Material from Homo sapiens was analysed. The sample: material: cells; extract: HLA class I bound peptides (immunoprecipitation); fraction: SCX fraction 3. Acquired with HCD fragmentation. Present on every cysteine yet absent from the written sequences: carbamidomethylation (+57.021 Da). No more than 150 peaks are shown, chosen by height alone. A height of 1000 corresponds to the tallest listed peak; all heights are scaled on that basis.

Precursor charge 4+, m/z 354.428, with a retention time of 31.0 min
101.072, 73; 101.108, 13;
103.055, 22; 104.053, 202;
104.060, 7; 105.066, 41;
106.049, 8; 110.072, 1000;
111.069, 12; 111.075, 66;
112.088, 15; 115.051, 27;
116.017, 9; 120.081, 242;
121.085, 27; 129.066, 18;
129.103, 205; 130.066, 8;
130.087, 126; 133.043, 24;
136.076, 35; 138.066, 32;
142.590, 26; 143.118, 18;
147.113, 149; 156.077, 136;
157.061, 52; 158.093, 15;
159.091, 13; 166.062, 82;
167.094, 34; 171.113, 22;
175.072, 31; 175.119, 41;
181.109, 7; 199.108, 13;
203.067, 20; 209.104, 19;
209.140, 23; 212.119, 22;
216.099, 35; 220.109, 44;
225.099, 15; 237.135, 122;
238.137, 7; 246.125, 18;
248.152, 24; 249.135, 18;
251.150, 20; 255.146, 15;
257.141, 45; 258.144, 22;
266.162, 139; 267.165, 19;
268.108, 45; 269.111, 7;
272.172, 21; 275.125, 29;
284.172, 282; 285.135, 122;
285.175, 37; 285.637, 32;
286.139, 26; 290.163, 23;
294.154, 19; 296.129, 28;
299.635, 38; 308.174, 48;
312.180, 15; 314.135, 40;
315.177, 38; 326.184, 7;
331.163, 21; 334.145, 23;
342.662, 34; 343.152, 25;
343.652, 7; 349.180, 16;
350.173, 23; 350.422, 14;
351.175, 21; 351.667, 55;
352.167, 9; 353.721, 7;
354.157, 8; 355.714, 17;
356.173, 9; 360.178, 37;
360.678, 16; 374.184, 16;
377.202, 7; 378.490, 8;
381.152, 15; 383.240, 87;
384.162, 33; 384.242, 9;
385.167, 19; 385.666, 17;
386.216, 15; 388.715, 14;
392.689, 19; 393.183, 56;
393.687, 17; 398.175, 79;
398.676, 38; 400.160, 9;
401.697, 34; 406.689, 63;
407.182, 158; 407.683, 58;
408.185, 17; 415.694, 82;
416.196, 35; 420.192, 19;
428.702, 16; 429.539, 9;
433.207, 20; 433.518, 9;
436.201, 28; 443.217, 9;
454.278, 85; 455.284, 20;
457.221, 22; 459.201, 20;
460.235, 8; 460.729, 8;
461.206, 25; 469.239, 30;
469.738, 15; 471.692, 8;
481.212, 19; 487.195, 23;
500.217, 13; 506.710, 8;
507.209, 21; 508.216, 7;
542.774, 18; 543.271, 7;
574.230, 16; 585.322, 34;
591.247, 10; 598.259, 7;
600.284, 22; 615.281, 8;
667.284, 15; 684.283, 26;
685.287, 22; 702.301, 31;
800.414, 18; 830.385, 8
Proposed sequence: KSDFHSQMAVHK (prob. 0.99)
Mods: none
Chemical formula: C61H95N19O18S
Explained intensity: 69%
Bonds covered: 11 of 11
Protein: Fibroblast growth factor receptor 1 (FGFR1, P11362)
Order not fixed by the main ion series: none
Assignments: imm(H) at 110.072 | y2 at 284.172 | imm(F) at 120.081 | y1-H2O at 129.103 | imm(M) at 104.053 | b7-NH3^2+ at 407.182 | y1 at 147.113 | y2-H2O at 266.162 | y1-NH3 at 130.087 | int. FH at 285.135 | int. VH at 237.135 | y3 at 383.240 | y4 at 454.278 | b7^2+ at 415.694 | imm(Q) at 101.072 | imm(H) isotope at 111.075 | b7-H2O^2+ at 406.689 | b7-NH3^2+ isotope at 407.683 | b6^2+ at 351.667 | int. AVH at 308.174 | int. FH-CO at 257.141 | b3-NH3 at 314.135 | b5-NH3^2+ at 299.635 | y2 isotope at 285.175 | b7^2+ isotope at 416.196 | int. SQ at 216.099 | y5 at 585.322 | b6-H2O^2+ at 342.662 | int. SD-CO at 175.072 | y8^2+ at 469.239 | imm(F) isotope at 121.085 | y2^2+ at 142.590 | int. FH isotope at 286.139 | b6-NH3^2+ at 343.152 | b4-NH3 at 461.206 | int. VH-CO at 209.140 | precursor-NH3^4+ at 350.173 | int. SDFH at 487.195 | y10^2+ at 600.284 | int. AV at 171.113 | b3 at 331.163 | int. SD at 203.067 | y4 isotope at 455.284 | y2-H2O isotope at 267.165 | b8^2+ at 481.212 | int. AV-CO at 143.118 | y9^2+ at 542.774 | y7 at 800.414 | b7-NH3^2+ 2nd isotope at 408.185 | int. HS at 225.099 | y8^2+ isotope at 469.738 | precursor-NH3^4+ isotope at 350.422 | a1 at 101.108 | b2-NH3 at 199.108 | y3 isotope at 384.242 | int. DFH at 400.160 | b6^2+ isotope at 352.167 | y11^3+ at 429.539 | y8-H2O^2+ at 460.235 | b5 at 615.281 | b7 at 830.385 | y8-NH3^2+ at 460.729 | y9^2+ isotope at 543.271 | b5-NH3 at 598.259 | b6-NH3^2+ isotope at 343.652 | int. VH isotope at 238.137